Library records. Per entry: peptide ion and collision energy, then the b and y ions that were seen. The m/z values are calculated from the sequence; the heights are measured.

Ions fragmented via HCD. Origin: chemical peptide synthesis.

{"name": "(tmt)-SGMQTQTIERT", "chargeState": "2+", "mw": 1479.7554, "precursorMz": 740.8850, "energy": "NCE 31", "productMz": [120.066, 276.167, 405.209, 505.264, 518.293, 619.341, 633.323, 681.356, 734.370, 747.400, 848.447, 862.429, 963.477, 976.506, 1076.561, 1205.603], "h": [0.032, 1.000, 0.161, 0.161, 0.161, 0.129, 0.161, 0.968, 0.258, 0.355, 0.226, 0.258, 0.258, 0.258, 0.194, 0.258], "ion": ["y1", "y2", "y3", "b3", "y4", "y5", "b4", "b10++", "b5", "y6", "y7", "b6", "b7", "y8", "b8", "b9"]}

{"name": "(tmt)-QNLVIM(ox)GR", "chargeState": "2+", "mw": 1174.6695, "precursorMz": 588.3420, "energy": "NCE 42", "productMz": [175.119, 232.140, 358.229, 379.176, 472.272, 492.260, 585.356, 591.328, 684.424, 797.508, 818.455], "h": [0.450, 0.300, 0.400, 0.020, 0.680, 0.020, 1.000, 0.020, 0.950, 0.270, 0.020], "ion": ["y1", "y2", "b1", "y3", "b2", "y4", "b3", "y5", "b4", "b5", "y7"]}

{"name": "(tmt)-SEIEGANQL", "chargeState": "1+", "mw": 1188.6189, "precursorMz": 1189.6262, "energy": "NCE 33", "productMz": [317.202, 374.203, 446.245, 559.329, 688.371, 745.393, 816.430, 930.473, 1058.532], "h": [0.190, 0.040, 0.880, 0.630, 1.000, 0.630, 0.690, 0.620, 0.430], "ion": ["b1", "y3", "b2", "b3", "b4", "b5", "b6", "b7", "b8"]}

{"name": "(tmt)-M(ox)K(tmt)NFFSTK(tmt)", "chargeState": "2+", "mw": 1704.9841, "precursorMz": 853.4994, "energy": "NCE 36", "productMz": [376.276, 377.206, 477.323, 564.355, 665.400, 711.424, 848.506, 858.492, 972.535, 995.575, 1142.643, 1229.675, 1329.793], "h": [1.000, 0.090, 0.470, 0.690, 0.580, 0.500, 0.110, 0.400, 0.560, 0.100, 0.120, 0.080, 0.280], "ion": ["y1", "b1", "y2", "y3", "y7++", "y4", "b3", "y5", "y6", "b4", "b5", "b6", "y7"]}

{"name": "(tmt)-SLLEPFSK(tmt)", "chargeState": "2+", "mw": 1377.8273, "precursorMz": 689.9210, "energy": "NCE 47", "productMz": [317.202, 376.276, 430.286, 463.308, 543.370, 610.376, 672.413, 707.429, 769.466, 836.472, 916.534, 949.556], "h": [1.000, 0.260, 0.930, 0.340, 0.480, 0.110, 0.310, 0.470, 0.030, 0.040, 0.010, 0.020], "ion": ["b1", "y1", "b2", "y2", "b3", "y3", "b4", "y4", "b5", "y5", "b6", "y6"]}

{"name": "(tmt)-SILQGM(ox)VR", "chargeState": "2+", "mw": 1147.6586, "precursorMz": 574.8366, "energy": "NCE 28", "productMz": [175.119, 274.187, 317.202, 430.286, 478.244, 606.303, 671.429, 719.387, 728.450, 832.471, 875.486, 974.554], "h": [1.000, 0.190, 0.540, 0.430, 0.090, 0.120, 0.380, 0.160, 0.320, 0.120, 0.230, 0.090], "ion": ["y1", "y2", "b1", "b2", "y4", "y5", "b4", "y6", "b5", "y7", "b6", "b7"]}

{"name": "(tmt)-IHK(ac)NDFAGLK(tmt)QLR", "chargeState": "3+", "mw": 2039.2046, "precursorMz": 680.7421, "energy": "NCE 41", "productMz": [175.119, 288.203, 325.713, 343.254, 382.734, 387.263, 416.262, 440.248, 472.316, 480.313, 507.835, 513.782, 581.369, 638.882, 650.419, 695.904, 764.462, 773.519, 780.957, 812.982, 849.486, 879.489, 933.554, 1014.662, 1161.731, 1390.800, 1560.906], "h": [0.720, 0.150, 0.210, 1.000, 0.280, 0.060, 0.150, 0.880, 0.060, 0.710, 0.090, 0.100, 0.660, 0.050, 0.170, 0.170, 0.100, 0.090, 0.170, 0.050, 0.290, 0.320, 0.110, 0.170, 0.240, 0.170, 0.080], "ion": ["y1", "y2", "b3++", "b1", "b4++", "y4++", "y3", "b5++", "y6++", "b2", "y7++", "b6++", "y8++", "y9++", "b3", "y10++", "b4", "y4", "y11++", "b10++", "y12++", "b5", "b12++", "y7", "y8", "y10", "y11"]}

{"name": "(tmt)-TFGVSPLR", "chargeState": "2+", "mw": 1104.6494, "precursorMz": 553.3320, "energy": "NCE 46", "productMz": [175.119, 288.203, 331.218, 385.256, 472.288, 478.286, 535.308, 571.356, 628.378, 634.376, 721.408, 775.446, 818.461], "h": [1.000, 0.030, 0.310, 0.200, 0.100, 0.200, 0.880, 0.030, 0.110, 0.460, 0.360, 0.120, 0.010], "ion": ["y1", "y2", "b1", "y3", "y4", "b2", "b3", "y5", "y6", "b4", "b5", "y7", "b6"]}

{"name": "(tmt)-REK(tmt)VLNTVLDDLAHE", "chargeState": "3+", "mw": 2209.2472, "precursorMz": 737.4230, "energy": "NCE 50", "productMz": [148.060, 285.119, 356.156, 386.271, 436.790, 486.324, 515.314, 542.866, 599.887, 650.411, 699.945, 756.487, 814.001, 871.514, 1398.883], "h": [0.030, 1.000, 0.080, 0.190, 0.090, 0.120, 0.150, 0.170, 0.610, 0.300, 0.080, 0.040, 0.090, 0.050, 0.030], "ion": ["y1", "y2", "y3", "b1", "b3++", "b4++", "b2", "b5++", "b6++", "b7++", "b8++", "b9++", "b10++", "b11++", "b8"]}